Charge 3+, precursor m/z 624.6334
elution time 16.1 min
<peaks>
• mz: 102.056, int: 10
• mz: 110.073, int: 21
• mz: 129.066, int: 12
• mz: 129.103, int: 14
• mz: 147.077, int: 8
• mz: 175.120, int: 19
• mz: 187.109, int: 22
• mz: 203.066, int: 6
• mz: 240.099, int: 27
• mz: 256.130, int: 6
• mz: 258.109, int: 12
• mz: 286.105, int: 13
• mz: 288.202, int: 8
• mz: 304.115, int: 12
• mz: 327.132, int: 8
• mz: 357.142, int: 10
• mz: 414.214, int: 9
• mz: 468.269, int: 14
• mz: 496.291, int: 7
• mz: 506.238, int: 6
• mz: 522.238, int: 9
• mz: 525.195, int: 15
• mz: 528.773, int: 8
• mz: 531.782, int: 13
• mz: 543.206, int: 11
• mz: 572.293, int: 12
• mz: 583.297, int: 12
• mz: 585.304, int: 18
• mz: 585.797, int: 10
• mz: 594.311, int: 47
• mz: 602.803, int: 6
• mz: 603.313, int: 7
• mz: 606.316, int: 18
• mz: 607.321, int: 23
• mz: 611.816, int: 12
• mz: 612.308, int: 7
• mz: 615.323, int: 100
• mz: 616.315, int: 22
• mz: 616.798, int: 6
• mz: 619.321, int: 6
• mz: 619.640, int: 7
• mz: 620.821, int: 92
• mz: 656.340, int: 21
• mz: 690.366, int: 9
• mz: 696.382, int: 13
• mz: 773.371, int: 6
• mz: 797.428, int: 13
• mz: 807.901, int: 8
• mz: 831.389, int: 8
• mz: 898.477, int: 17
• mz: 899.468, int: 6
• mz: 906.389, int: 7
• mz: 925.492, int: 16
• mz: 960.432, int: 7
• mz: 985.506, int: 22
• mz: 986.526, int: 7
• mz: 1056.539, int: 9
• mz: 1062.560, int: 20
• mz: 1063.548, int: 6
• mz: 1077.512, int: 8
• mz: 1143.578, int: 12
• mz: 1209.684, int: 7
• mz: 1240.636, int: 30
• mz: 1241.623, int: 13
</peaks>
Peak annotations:
y1	175.120
y4	468.269
y5	583.297
y6	696.382
y7	797.428
y8	898.477
y9	985.506
y10	1056.539
y10 2+	528.773
y11	1143.578
y11 2+	572.293
y12	1240.636
y12 2+	620.821
y13 2+	656.340
b2	258.109
y12-H2O 2+	611.816
y12-NH3 2+	612.308
b2-H2O	240.099
b3-H2O	327.132
b5-H2O	543.206
a1	102.056
internal-SD	203.066
internal-APS	256.130
internal-SDT-H2O	286.105
internal-SDT	304.115
imm(H)	110.073
Top candidate: EQSDTAPSASTTLDHVGR, very high, 99%
Calculated mass: 1870.8657 Da; Mass error: +6.8 ppm; Intensity explained: 45%; Backbone bonds with an ion: 12 of 17; Measured neutral mass: 1870.878 Da; Residues the ladder does not order: E1-Q2, S3-T5, H15-G17

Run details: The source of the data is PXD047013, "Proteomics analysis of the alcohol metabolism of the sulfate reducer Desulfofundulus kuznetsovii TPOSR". Species sampled: Desulfofundulus sp. TPOSR. The study asks which enzymes a newly isolated thermophilic sulfate reducer uses to oxidise methanol, since its methyl transferase operon is incomplete. Cells were grown with sulfate and methanol, ethanol or lactate as electron donor, in medium with or without cobalt and vitamin B12, and whole-cell proteomes were compared by label-free quantification. Conditions of this sample: strain: TPOSR (DSM 110707); genome: GCF_011393055.1; material: cells; treatment: methanol (20 mM) as electron donor; time: mid-exponential phase. Enzyme used for proteolysis: trypsin. Spectra were acquired by HCD fragmentation; the instrument was Orbitrap Exploris 480.